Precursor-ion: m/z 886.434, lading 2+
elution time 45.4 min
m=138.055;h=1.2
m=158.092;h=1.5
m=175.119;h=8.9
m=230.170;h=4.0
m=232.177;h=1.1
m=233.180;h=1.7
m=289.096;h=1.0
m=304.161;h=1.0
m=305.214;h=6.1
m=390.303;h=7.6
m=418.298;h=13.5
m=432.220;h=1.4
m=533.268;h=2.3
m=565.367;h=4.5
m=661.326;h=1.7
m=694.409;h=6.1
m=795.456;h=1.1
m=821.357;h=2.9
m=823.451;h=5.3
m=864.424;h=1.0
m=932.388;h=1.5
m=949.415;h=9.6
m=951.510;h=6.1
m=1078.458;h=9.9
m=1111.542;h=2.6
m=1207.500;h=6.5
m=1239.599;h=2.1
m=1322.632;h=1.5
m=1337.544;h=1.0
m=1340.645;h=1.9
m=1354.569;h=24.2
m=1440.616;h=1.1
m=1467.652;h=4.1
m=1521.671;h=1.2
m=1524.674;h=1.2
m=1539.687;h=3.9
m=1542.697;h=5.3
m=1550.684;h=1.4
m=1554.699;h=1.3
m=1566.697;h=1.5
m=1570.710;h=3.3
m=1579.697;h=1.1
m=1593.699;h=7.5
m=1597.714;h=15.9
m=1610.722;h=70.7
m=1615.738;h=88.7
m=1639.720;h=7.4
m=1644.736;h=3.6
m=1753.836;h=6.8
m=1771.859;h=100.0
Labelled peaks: 175.119 = y1 +R; 304.161 = y2 +E; 432.220 = y3 +Q; 533.268 = y4 +T; 661.326 = y5 +Q; 821.357 = y6 +C[Carbamidomethyl]; 949.415 = y7 +Q; 1078.458 = y8 +E; 1207.500 = y9 +E; 1354.569 = y10 +F; 418.298 = b1 +[TMTpro]-I; 565.367 = b2 +F; 694.409 = b3 +E; 823.451 = b4 +E; 951.510 = b5 +Q; 1111.542 = b6 +C[Carbamidomethyl]; 1239.599 = b7 +Q; 1340.645 = b8 +T; 158.092 = y1-NH3; 932.388 = y7-NH3; 1337.544 = y10-NH3; 1322.632 = b8-H2O; 390.303 = a1; 795.456 = a4; 1771.859 = precursor; 305.214 = cleaved tag
Best hit: [TMTpro]-IFEEQC[Carbamidomethyl]QTQER (prob. 99%)
Bond coverage: 10 of 10 | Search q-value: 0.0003 | Order not fixed by the main ion series: none

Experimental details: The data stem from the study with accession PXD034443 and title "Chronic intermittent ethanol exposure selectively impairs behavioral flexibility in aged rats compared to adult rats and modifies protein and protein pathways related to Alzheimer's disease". The sample was sourced from Rattus norvegicus. Experimental condition: material: hippocampus; time: young adult (8 weeks old at start); tmt mix: ethanol gavage and water gavage rats; fraction: 18. Proteolysis was carried out with trypsin. MS instrument: Q Exactive HF.